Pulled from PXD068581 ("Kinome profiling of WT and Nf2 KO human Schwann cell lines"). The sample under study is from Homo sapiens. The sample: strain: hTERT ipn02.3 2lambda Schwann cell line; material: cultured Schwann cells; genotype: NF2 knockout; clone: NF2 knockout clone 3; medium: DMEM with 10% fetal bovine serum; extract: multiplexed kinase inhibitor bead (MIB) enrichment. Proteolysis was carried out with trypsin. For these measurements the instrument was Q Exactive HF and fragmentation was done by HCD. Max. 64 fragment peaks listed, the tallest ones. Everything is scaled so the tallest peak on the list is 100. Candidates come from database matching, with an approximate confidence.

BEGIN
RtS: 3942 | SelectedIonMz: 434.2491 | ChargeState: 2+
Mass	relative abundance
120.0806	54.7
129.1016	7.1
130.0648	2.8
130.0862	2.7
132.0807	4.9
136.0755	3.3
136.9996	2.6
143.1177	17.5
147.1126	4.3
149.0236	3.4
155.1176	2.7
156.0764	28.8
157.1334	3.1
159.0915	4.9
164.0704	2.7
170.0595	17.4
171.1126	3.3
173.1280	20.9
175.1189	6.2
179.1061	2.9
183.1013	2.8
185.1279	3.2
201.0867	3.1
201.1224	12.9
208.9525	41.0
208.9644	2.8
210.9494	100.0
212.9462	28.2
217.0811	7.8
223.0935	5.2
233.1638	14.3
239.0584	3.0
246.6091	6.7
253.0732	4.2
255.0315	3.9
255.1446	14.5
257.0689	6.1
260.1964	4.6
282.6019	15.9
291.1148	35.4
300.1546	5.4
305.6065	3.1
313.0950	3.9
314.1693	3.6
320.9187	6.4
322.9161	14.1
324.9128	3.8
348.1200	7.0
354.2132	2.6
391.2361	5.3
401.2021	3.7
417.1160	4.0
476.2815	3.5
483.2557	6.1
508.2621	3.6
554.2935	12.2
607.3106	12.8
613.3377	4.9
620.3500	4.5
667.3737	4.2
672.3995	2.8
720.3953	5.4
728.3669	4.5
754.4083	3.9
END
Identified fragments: y1 at 156.0764; a2 at 173.1280; b2 at 201.1224; y2 at 255.1446; y3 at 354.2132; y4 at 483.2557; y5 at 554.2935; y6 at 667.3737; y7 at 754.4083
Peptide matches:
- LSIAEVVH: very strong
Calculated mass: 866.4862 Da; Mass error: -2.9 ppm; Matched intensity: 16%; Bond coverage: 7 of 7; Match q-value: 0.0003; Organism: Homo sapiens; Measured neutral mass: 866.484 Da; Specificity: one end was not made by the enzyme